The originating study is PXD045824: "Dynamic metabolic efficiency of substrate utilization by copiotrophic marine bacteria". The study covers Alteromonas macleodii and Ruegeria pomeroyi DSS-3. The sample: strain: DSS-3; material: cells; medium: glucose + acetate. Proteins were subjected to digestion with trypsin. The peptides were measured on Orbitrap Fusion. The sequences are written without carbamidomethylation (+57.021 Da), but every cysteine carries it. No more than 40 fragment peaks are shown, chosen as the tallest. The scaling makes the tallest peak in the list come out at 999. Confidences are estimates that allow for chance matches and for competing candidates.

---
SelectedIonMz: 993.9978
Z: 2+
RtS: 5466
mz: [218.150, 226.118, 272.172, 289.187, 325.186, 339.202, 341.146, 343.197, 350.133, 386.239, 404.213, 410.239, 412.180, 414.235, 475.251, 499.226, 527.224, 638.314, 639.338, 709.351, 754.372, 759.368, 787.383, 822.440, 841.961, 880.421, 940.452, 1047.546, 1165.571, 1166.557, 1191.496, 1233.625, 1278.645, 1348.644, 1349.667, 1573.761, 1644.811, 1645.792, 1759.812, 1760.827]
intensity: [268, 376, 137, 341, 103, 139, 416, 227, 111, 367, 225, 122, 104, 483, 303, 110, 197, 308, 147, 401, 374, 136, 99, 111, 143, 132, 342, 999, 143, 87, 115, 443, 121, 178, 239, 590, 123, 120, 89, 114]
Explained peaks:
* 218.150 = y(2)
* 289.187 = y(3)
* 404.213 = y(4)
* 475.251 = y(5)
* 638.314 = y(6)
* 709.351 = y(7)
* 822.440 = y(8)
* 1047.546 = y(10)
* 1233.625 = y(11)
* 1348.644 = y(12)
* 1573.761 = y(14)
* 787.383 = y(14)(2+)
* 1644.811 = y(15)
* 1759.812 = y(16)
* 880.421 = y(16)(2+)
* 343.197 = b(3)
* 414.235 = b(4)
* 754.372 = b(7)
* 940.452 = b(8)
* 1165.571 = b(10)
* 1278.645 = b(11)
* 325.186 = b(3)-18
* 386.239 = a(4)
* 226.118 = int PQ
* 339.202 = int PQI
* 341.146 = int PQD
* 350.133 = int YAD
* 410.239 = int PQIA
* 412.180 = int DAPQ
* 527.224 = int PQDW
* 1760.827 = y(16) 13C
Rank 1: KVDAPQDWPQIAYADAAK [almost certain]
Mods: none; Chemical formula: C90H135N23O28; Calculated mass: 1985.9847 Da; Intensity explained: 87%; Protein match: Aspartate--tRNA(Asp/Asn) ligase (aspS, Q5LUX6); Location: 269-286; Organism: Ruegeria pomeroyi; Measured neutral mass: 1985.981 Da; Order taken from the database: K1-V2, P5-Q6, P9-Q10, A17-K18